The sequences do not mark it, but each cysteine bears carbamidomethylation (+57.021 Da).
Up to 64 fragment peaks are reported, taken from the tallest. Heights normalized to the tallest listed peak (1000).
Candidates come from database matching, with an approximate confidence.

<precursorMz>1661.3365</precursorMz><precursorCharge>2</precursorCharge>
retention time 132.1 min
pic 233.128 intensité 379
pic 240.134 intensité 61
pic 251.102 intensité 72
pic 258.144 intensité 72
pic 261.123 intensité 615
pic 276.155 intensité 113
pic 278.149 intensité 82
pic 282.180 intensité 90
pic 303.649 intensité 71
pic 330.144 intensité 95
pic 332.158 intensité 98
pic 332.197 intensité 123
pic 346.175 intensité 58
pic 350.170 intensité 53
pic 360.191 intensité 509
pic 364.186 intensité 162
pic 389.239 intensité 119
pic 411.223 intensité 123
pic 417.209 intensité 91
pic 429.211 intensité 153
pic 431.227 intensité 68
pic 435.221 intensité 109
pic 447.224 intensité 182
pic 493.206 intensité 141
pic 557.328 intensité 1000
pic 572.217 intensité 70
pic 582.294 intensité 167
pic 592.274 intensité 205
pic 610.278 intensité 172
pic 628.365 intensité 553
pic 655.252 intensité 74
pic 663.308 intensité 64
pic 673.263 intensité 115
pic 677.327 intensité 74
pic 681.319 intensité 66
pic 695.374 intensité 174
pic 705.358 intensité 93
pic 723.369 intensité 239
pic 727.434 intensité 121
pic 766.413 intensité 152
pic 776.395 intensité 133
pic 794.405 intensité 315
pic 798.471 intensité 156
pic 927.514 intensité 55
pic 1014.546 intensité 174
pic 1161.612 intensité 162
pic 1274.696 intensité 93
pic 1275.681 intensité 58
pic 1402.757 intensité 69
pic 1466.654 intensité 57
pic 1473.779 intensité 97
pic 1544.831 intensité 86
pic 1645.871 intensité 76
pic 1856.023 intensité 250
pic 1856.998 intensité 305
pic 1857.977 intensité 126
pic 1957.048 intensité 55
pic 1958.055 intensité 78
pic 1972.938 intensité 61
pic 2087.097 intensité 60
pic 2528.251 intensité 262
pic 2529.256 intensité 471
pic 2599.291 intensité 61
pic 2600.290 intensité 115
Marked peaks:
mz,ion
276.155,y2
389.239,y3
557.328,y5
628.365,y6
727.434,y7
798.471,y8
927.514,y9
1014.546,y10
1161.612,y11
1274.696,y12
1402.757,y13
1473.779,y14
1544.831,y15
1645.871,y16
1856.023,y18
1957.048,y19
2528.251,y24
2599.291,y25
261.123,b2
360.191,b3
447.224,b4
610.278,b5
723.369,b6
794.405,b7
1466.654,b13
258.144,y2-H2O
429.211,b4-H2O
592.274,b5-H2O
705.358,b6-H2O
776.395,b7-H2O
233.128,a2
332.197,a3
582.294,a5
695.374,a6
766.413,a7
240.134,APA internal
251.102,SY internal
282.180,LAP internal
332.158,YVS-H2O internal
346.175,SYL-H2O internal
350.170,YVS internal
364.186,SYL internal
411.223,LAPE internal
435.221,SYLA internal
572.217,PESEE internal
673.263,PESEET internal
1958.055,y19 isotope
2529.256,y24 isotope
2600.290,y25 isotope
Candidate sequences:
#1 PYVSYLAPESEETPLTAAQLFSEAVAPAIEK, high, 98%
Mods: none; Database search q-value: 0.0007; Source protein: Large ribosomal subunit protein mL41 (MRPL41, Q8IXM3); Species: Homo sapiens; Neutral mass: 3320.658 Da

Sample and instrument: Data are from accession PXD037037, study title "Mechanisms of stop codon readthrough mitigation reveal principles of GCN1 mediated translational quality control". The study's record names Caenorhabditis elegans and Homo sapiens. The proteins underwent trypsin digestion. MS instrument: Q Exactive HF | fragmentation: HCD.